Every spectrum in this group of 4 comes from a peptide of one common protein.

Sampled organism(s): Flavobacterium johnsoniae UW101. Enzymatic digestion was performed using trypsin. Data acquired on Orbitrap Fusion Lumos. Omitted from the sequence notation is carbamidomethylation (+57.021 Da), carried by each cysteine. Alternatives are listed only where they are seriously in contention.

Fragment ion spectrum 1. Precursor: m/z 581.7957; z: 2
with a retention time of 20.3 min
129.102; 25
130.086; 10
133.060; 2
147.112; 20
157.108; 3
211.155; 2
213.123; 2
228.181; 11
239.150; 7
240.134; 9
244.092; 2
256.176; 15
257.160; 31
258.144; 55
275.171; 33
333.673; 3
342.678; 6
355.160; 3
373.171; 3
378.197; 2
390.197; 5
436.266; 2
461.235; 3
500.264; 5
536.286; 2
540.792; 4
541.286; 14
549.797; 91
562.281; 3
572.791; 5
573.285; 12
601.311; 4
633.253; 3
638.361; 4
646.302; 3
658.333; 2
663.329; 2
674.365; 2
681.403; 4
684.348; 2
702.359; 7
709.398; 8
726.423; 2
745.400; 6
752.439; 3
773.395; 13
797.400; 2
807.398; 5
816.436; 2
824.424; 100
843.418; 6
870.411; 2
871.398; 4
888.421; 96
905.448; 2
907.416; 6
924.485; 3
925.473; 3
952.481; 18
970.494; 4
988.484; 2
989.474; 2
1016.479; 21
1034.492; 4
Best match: RVPM(ox)TTADQK
Probability: 99%
Labelled peaks:
129.102; 25 y1-H2O
130.086; 10 y1-NH3
133.060; 2 none
147.112; 20 y1
157.108; 3 none
211.155; 2 none
213.123; 2 none
228.181; 11 a2
239.150; 7 b2-NH3
240.134; 9 none
244.092; 2 internal DQ
256.176; 15 b2
257.160; 31 y2-H2O
258.144; 55 y2-NH3
275.171; 33 y2
333.673; 3 none
342.678; 6 b6-H2O++
355.160; 3 none
373.171; 3 y3-NH3
378.197; 2 b7-H2O++
390.197; 5 y3
436.266; 2 b4-CH4SO
461.235; 3 y4
500.264; 5 b4
536.286; 2 none
540.792; 4 none
541.286; 14 none
549.797; 91 prec-CH4SO++
562.281; 3 y5
572.791; 5 prec-H2O++
573.285; 12 prec-NH3++
601.311; 4 b5
633.253; 3 internal PM(ox)TTAD
638.361; 4 b6-CH4SO
646.302; 3 y6-NH3
658.333; 2 none
663.329; 2 y6
674.365; 2 a6
681.403; 4 none
684.348; 2 b6-H2O
702.359; 7 b6
709.398; 8 b7-CH4SO
726.423; 2 none
745.400; 6 a7
752.439; 3 none
773.395; 13 b7
797.400; 2 none
807.398; 5 none
816.436; 2 none
824.424; 100 b8-CH4SO
843.418; 6 y8-CH4SO
870.411; 2 b8-H2O
871.398; 4 b8-NH3
888.421; 96 b8
905.448; 2 none
907.416; 6 y8
924.485; 3 none
925.473; 3 none
952.481; 18 b9-CH4SO
970.494; 4 none
988.484; 2 a9
989.474; 2 none
1016.479; 21 b9
1034.492; 4 none

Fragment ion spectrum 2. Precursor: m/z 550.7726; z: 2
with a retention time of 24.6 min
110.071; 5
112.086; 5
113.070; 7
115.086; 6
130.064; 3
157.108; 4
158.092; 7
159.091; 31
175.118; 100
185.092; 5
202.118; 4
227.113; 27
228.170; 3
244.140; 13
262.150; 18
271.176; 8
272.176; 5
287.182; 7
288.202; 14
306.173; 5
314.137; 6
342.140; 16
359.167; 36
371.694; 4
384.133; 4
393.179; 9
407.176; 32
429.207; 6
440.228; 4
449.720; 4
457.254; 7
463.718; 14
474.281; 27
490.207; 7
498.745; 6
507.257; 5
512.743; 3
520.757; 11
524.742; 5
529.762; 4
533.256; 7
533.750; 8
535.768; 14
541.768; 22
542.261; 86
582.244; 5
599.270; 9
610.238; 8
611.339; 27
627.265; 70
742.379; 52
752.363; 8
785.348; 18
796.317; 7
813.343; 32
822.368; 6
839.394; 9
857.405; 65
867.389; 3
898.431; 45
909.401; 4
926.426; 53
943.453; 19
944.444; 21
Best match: SRDMHWLR
Probability: 99%
Labelled peaks:
110.071; 5 imm(H)
112.086; 5 imm(R-NH3)
113.070; 7 none
115.086; 6 none
130.064; 3 none
157.108; 4 y1-H2O
158.092; 7 y1-NH3
159.091; 31 imm(W)
175.118; 100 y1
185.092; 5 none
202.118; 4 none
227.113; 27 b2-NH3
228.170; 3 none
244.140; 13 b2
262.150; 18 none
271.176; 8 y2-NH3
272.176; 5 none
287.182; 7 none
288.202; 14 y2
306.173; 5 y4++
314.137; 6 b5++
342.140; 16 b3-NH3
359.167; 36 b3
371.694; 4 y5++
384.133; 4 internal DMH
393.179; 9 none
407.176; 32 b6++
429.207; 6 y6++
440.228; 4 none
449.720; 4 none
457.254; 7 y3-NH3
463.718; 14 b7++
474.281; 27 y3
490.207; 7 b4
498.745; 6 y7-NH3++
507.257; 5 y7++
512.743; 3 none
520.757; 11 none
524.742; 5 none
529.762; 4 none
533.256; 7 none
533.750; 8 none
535.768; 14 none
541.768; 22 prec-H2O++
542.261; 86 prec-NH3++
582.244; 5 none
599.270; 9 a5
610.238; 8 b5-NH3
611.339; 27 y4
627.265; 70 b5
742.379; 52 y5
752.363; 8 none
785.348; 18 a6
796.317; 7 b6-NH3
813.343; 32 b6
822.368; 6 none
839.394; 9 y6-H2O
857.405; 65 y6
867.389; 3 none
898.431; 45 a7
909.401; 4 b7-NH3
926.426; 53 b7
943.453; 19 none
944.444; 21 none

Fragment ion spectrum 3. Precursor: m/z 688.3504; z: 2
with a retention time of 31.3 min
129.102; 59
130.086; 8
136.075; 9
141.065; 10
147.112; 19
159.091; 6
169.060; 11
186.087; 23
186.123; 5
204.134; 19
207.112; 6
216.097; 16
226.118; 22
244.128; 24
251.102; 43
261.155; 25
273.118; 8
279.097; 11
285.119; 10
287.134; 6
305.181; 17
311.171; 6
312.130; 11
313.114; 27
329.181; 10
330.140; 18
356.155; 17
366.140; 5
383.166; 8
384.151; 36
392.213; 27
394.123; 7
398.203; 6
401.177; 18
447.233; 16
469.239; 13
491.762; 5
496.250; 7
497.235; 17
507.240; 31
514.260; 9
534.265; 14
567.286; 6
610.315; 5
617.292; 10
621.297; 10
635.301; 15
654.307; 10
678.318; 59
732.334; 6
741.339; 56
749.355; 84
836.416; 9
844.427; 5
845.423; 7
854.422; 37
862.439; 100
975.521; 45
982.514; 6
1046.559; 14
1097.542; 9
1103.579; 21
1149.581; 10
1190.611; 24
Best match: ANSGAIIAGSSWNK
Probability: 98%
Labelled peaks:
129.102; 59 y1-H2O
130.086; 8 y1-NH3
136.075; 9 none
141.065; 10 none
147.112; 19 y1
159.091; 6 imm(W)
169.060; 11 b2-NH3
186.087; 23 b2
186.123; 5 none
204.134; 19 none
207.112; 6 none
216.097; 16 internal SGA
226.118; 22 none
244.128; 24 y2-NH3
251.102; 43 none
261.155; 25 y2
273.118; 8 b3
279.097; 11 none
285.119; 10 none
287.134; 6 none
305.181; 17 none
311.171; 6 none
312.130; 11 b4-H2O
313.114; 27 b4-NH3
329.181; 10 internal SGAI
330.140; 18 b4
356.155; 17 none
366.140; 5 none
383.166; 8 b5-H2O
384.151; 36 b5-NH3
392.213; 27 none
394.123; 7 none
398.203; 6 none
401.177; 18 b5
447.233; 16 y3
469.239; 13 none
491.762; 5 none
496.250; 7 b6-H2O
497.235; 17 b6-NH3
507.240; 31 none
514.260; 9 b6
534.265; 14 y4
567.286; 6 none
610.315; 5 b7-NH3
617.292; 10 none
621.297; 10 y5
635.301; 15 none
654.307; 10 none
678.318; 59 y6
732.334; 6 y7-NH3
741.339; 56 none
749.355; 84 y7
836.416; 9 none
844.427; 5 y8-H2O
845.423; 7 none
854.422; 37 none
862.439; 100 y8
975.521; 45 y9
982.514; 6 none
1046.559; 14 y10
1097.542; 9 b12-H2O
1103.579; 21 y11
1149.581; 10 none
1190.611; 24 y12

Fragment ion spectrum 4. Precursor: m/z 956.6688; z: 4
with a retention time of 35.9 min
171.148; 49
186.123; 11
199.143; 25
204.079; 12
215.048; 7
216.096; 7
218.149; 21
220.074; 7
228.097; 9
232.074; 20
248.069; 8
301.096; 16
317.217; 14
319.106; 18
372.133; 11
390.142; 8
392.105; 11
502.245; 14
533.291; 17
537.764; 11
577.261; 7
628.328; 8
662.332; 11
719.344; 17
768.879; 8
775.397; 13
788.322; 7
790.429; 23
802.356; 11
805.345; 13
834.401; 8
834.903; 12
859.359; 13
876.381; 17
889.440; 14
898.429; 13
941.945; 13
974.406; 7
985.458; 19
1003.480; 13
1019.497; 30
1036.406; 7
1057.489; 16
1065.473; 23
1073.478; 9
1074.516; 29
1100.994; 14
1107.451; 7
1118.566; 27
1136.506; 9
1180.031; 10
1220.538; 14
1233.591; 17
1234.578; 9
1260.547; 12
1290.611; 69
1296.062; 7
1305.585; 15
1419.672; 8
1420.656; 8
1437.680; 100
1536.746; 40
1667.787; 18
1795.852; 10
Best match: VVGKDEFNNACACSAACSSGAMVFGDVNDKESEVAK
Probability: 99%
Labelled peaks:
171.148; 49 a2
186.123; 11 internal GK
199.143; 25 b2
204.079; 12 internal AC-CO
215.048; 7 none
216.096; 7 internal SGA
218.149; 21 y2
220.074; 7 internal CS-CO
228.097; 9 none
232.074; 20 internal AC
248.069; 8 internal CS
301.096; 16 internal ACS-H2O
317.217; 14 y3
319.106; 18 internal ACS
372.133; 11 none
390.142; 8 internal ACSA
392.105; 11 internal CAC
502.245; 14 b9++
533.291; 17 y5
537.764; 11 b10++
577.261; 7 none
628.328; 8 b6
662.332; 11 y6
719.344; 17 y13++
768.879; 8 y14++
775.397; 13 b7
788.322; 7 none
790.429; 23 y7
802.356; 11 none
805.345; 13 none
834.401; 8 y15++
834.903; 12 y15++ iso1
859.359; 13 none
876.381; 17 none
889.440; 14 b8
898.429; 13 y17++
941.945; 13 y18++
974.406; 7 none
985.458; 19 y19++
1003.480; 13 b9
1019.497; 30 y9
1036.406; 7 none
1057.489; 16 b10-NH3
1065.473; 23 y20++
1073.478; 9 none
1074.516; 29 b10
1100.994; 14 y21++
1107.451; 7 none
1118.566; 27 y10
1136.506; 9 y22++
1180.031; 10 y23++
1220.538; 14 none
1233.591; 17 y11
1234.578; 9 none
1260.547; 12 none
1290.611; 69 y12
1296.062; 7 none
1305.585; 15 b12
1419.672; 8 y13-H2O
1420.656; 8 y13-NH3
1437.680; 100 y13
1536.746; 40 y14
1667.787; 18 y15
1795.852; 10 y17

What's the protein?
4Fe-4S ferredoxin, iron-sulfur binding domain protein (Fjoh_1635, A5FJF2).

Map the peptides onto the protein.
RVPMTTADQK (296-305), ANSGAIIAGSSWNK (504-517), SRDMHWLR (790-797), VVGKDEFNNACACSAACSSGAMVFGDVNDKESEVAK (955-990).

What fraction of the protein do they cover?
Of 1019 residues, they cover 68 (7%).